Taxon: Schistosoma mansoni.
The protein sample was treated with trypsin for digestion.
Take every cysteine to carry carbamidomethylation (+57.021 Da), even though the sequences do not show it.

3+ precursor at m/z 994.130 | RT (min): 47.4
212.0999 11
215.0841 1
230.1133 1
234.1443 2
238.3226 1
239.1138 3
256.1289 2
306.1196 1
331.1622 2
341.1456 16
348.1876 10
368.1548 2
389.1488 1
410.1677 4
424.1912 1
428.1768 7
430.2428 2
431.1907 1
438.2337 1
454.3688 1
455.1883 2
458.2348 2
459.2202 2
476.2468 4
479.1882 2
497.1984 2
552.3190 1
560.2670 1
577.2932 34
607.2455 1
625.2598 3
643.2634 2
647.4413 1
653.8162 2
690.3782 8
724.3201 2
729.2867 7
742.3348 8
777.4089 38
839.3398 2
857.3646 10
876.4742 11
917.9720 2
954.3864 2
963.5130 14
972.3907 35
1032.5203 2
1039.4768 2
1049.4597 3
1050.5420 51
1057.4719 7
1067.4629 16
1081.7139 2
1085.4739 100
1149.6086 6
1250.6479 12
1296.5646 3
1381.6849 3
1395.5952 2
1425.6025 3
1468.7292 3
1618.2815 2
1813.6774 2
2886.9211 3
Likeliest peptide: HTESSTVDDLPNESSMTVSSVSITQNSK
Confidence: near certain
Modifications: none | Molecular formula: C120H198N34O52S | Theoretical neutral mass: 2979.3615 Da | Bond coverage: 23 of 27 | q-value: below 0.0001 | Order not shown by the fragments: H1-T2, S5-T6, P11-N12, S27-K28
Annotated peaks: y4-NH3^2 230.1133 | y2 234.1443 | b2 239.1138 | y3-NH3 331.1622 | internal PNE 341.1456 | y3 348.1876 | b3 368.1548 | internal PNES 428.1768 | internal TQNS 431.1907 | b4 455.1883 | y4-H2O 458.2348 | y4-NH3 459.2202 | y4 476.2468 | y5-NH3 560.2670 | y5 577.2932 | b6-H2O 625.2598 | b6 643.2634 | y6 690.3782 | b7-H2O 724.3201 | b7 742.3348 | y7 777.4089 | b8 857.3646 | y8 876.4742 | b9-H2O 954.3864 | y9 963.5130 | b9 972.3907 | y10-H2O 1032.5203 | y10 1050.5420 | a10 1057.4719 | b10-H2O 1067.4629 | b10 1085.4739 | y11 1149.6086 | y12 1250.6479 | b12 1296.5646 | y13 1381.6849 | b13 1425.6025 | y14 1468.7292